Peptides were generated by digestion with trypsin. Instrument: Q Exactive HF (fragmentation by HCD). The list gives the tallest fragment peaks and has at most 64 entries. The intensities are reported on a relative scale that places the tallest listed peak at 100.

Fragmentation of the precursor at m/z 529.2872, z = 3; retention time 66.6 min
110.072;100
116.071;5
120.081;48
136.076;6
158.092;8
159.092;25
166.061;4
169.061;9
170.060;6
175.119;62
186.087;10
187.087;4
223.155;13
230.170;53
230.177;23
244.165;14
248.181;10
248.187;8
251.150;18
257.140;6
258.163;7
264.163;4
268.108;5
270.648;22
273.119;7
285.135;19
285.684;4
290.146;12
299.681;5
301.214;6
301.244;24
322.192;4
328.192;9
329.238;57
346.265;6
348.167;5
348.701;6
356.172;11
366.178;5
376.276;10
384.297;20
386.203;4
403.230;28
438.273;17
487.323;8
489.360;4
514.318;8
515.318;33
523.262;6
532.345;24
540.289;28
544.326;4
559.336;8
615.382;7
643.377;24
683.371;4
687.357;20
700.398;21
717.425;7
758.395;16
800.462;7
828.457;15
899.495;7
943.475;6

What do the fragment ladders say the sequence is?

The precursor, m/z 529.2872 with charge state 3+, has neutral mass 1584.840 Da.

y ladder, read from the C-terminal end, beginning with water plus a proton (19.018):
y1 175.119: +156.101 = R
y2 290.146: +115.027 = D
y3 403.230: +113.084 = L/I
y4 540.289: +137.059 = H
y5 687.357: +147.068 = F
y6 758.395: +71.038 = A
y8 943.475: +185.080 = a gap that may be A + N, or G + Q (this step gives no order)
Gap between the last y ion and the whole peptide (MH+): 642.37 = a gap (residues unknown)

b series from the N-terminal end, starting value H+ (1.007):
b1 329.238: +328.231 = V with the terminal +229.16
b2 515.318: +186.080 = W
b3 643.377: +128.059 = Q
b4 700.398: +57.021 = G
b5 828.457: +128.059 = Q
b6 899.495: +71.038 = A

The peptide assignment is (+229.16)-VWQGQAFHLDR, for which the calculated mass is 1584.836 Da. The steps do not tell L from I, so the letters chosen there are not shown by the ladders.

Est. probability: 0.99
Assigned peaks:
| m/z | ion |
|---|---|
| 175.119 | y1 |
| 290.146 | y2 |
| 403.230 | y3 |
| 540.289 | y4 |
| 270.648 | y4^2 |
| 687.357 | y5 |
| 758.395 | y6 |
| 943.475 | y8 |
| 329.238 | b1 |
| 515.318 | b2 |
| 643.377 | b3 |
| 700.398 | b4 |
| 828.457 | b5 |
| 899.495 | b6 |
| 158.092 | y1-NH3 |
| 273.119 | y2-NH3 |
| 386.203 | y3-NH3 |
| 523.262 | y4-NH3 |
| 683.371 | b4-NH3 |
| 301.244 | a1 |
| 487.323 | a2 |
| 615.382 | a3 |
| 800.462 | a5 |
| 186.087 | QG internal |
| 223.155 | HL-CO internal |
| 251.150 | HL internal |
| 257.140 | FH-CO internal |
| 285.135 | FH internal |
| 356.172 | AFH internal |
| 366.178 | HLD internal |
| 110.072 | Imm-H |
| 120.081 | Imm-F |
| 159.092 | Imm-W |
| 230.170 | cleaved tag |